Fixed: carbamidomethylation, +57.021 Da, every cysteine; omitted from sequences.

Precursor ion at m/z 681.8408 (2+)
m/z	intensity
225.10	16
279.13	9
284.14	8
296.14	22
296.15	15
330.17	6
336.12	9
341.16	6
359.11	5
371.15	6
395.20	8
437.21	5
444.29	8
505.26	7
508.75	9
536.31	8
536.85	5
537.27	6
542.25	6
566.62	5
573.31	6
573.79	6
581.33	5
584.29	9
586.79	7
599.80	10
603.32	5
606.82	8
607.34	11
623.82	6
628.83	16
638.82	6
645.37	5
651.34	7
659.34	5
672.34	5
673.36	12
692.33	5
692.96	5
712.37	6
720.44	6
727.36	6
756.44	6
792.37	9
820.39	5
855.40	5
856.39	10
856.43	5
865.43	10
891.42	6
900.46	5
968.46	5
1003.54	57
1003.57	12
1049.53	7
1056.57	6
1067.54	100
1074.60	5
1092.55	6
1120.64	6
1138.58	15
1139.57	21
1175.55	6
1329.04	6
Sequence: SHAPADLYLM[Oxidation]TK
Confidence: probable, 90%
Other possibilities: none
Molecular formula: C60H95N15O19S; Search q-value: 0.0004
Fragment ions:
- y3, 395.20
- y9, 1067.54
- y10, 1138.58
- b2, 225.10
- b3, 296.14
- b7, 692.33
- b8, 855.40
- y5-CH4SO, 607.34
- y9-CH4SO, 1003.54
- y9-H2O, 1049.53
- internal-LYLM[Oxidation], 537.27
- internal-PADLYL, 673.36

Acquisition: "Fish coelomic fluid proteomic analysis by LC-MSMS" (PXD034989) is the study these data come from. enzyme=trypsin. The instrument in this experiment was timsTOF Pro.